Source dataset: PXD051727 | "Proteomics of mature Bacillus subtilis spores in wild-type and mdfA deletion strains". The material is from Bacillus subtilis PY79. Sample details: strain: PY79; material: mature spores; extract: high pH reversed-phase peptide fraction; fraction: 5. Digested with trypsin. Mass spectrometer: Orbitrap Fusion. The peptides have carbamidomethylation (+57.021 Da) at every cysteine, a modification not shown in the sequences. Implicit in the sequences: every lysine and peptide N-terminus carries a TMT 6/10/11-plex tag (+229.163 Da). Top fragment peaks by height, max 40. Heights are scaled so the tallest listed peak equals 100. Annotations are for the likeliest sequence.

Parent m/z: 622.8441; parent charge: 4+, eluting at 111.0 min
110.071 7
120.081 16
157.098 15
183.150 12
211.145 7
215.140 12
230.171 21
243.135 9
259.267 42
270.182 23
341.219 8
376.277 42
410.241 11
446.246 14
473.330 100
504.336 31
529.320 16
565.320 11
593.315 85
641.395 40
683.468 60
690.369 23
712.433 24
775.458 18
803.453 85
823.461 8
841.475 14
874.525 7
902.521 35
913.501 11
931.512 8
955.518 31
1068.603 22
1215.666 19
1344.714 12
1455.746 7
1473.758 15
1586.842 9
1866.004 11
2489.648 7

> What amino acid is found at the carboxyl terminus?
Residue: lysine (K).

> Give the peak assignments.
{"376.277": "y1+ +K", "504.336": "y2+ +Q", "641.395": "y3+ +H", "712.433": "y4+ +A", "841.475": "y5+ +E", "955.518": "y6+ +N", "1068.603": "y7+ +L", "1215.666": "y8+ +F", "1344.714": "y9+ +E", "1473.758": "y10+ +E", "1586.842": "y11+ +L", "446.246": "b2+ +ES", "593.315": "b3+ +F", "690.369": "b4+ +P", "803.453": "b5+ +L", "902.521": "b6+ +V", "823.461": "y5-H2O+", "1455.746": "y10-H2O+", "565.320": "a3+", "775.458": "a5+", "874.525": "a6+", "183.150": "int PL-CO", "211.145": "int PL", "215.140": "int LE-CO", "243.135": "int LE", "110.071": "imm(H)", "120.081": "imm(F)", "230.171": "intact tag"}

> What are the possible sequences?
{"ESFPLVLEEFLNEAHQK": "confident, 99%"}

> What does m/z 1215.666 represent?
m/z 1215.666 represents y8+, namely the last 8 residues (FLNEAHQK), charge 1+.

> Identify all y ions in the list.
y1, y2, y3, y4, y5, y6, y7, y8, y9, y10 and y11.